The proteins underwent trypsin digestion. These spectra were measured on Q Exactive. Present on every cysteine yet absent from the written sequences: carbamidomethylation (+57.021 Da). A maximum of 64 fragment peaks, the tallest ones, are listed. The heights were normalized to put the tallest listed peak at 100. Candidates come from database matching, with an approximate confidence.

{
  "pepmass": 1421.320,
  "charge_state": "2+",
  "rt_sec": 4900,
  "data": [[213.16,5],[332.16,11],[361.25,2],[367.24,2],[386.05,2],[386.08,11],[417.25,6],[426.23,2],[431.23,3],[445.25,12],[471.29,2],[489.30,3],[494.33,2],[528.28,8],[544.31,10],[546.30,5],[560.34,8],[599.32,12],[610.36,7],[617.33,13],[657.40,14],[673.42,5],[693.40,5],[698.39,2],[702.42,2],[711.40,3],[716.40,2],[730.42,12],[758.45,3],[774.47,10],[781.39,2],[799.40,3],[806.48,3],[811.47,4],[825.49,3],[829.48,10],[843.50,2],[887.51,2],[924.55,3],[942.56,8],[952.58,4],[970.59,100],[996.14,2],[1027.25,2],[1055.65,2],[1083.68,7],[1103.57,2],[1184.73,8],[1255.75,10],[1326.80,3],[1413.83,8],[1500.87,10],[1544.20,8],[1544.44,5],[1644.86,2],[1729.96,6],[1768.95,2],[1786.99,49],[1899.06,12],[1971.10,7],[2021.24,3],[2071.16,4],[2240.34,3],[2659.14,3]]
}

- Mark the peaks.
  970.59 y9
1786.99 y18
657.40 b6
617.33 internal PAYLTA
445.25 internal IPAY
332.16 internal PAY
1500.87 y15
1255.75 y12
774.47 y7
942.56 b9
560.34 y5
1413.83 y14
1184.73 y11
610.36 internal PVTLAQ
1083.68 y10
1971.10 y20
1729.96 y17
673.42 y6
213.16 b2
546.30 internal PAYLT
952.58 y9-H2O
1326.80 y13
924.55 b9-H2O
489.30 y4
494.33 b5
361.25 y3
1055.65 b10
471.29 y4-H2O

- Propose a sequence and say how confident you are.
  VLIPAYLTAIGTQSSAATIPVTLAQTIK 99%